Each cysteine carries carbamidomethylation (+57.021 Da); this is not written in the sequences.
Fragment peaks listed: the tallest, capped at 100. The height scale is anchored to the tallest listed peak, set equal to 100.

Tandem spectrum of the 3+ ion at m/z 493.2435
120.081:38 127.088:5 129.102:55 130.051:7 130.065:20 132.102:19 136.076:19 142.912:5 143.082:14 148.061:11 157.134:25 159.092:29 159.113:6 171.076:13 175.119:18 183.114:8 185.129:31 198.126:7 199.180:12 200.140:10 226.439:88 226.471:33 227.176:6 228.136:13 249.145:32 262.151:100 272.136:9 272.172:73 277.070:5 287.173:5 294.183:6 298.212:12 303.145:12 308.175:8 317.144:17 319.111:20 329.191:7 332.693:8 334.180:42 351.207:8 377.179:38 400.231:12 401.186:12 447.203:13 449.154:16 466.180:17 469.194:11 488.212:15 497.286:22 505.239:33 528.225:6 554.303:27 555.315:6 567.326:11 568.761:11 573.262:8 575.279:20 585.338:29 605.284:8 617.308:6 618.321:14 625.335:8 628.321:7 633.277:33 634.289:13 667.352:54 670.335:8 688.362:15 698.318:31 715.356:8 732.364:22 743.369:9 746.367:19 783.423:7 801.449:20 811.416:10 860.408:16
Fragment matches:
  175.119 y1
  262.151 y2
  377.179 y3
  505.239 y4
  618.321 y5
  732.364 y6
  287.173 b3
  447.203 b4
  633.277 b5
  317.144 b5^2+
  746.367 b6
  860.408 b7
  488.212 y4-17
  605.284 a5
  159.092 imm(W)
Top hit: KGTCWLNIQDSR
Conf.: 99%
Chemical formula: C62H100N20O20S; Mass error: -3.8 ppm; Bonds covered: 9 of 11; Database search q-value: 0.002; From protein: Fibrillin-2 (FBN2, P35556); Protein positions: 895-906; Protein's organism: Homo sapiens; Neutral mass: 1476.709 Da

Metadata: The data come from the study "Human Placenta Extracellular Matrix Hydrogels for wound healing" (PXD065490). organism=Homo sapiens. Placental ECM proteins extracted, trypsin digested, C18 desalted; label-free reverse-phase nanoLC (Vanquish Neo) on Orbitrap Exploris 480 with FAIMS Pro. Recorded for this sample: material: decellularized placental extracellular matrix. Proteins were digested with trypsin. For these measurements the instrument was Orbitrap Exploris 480.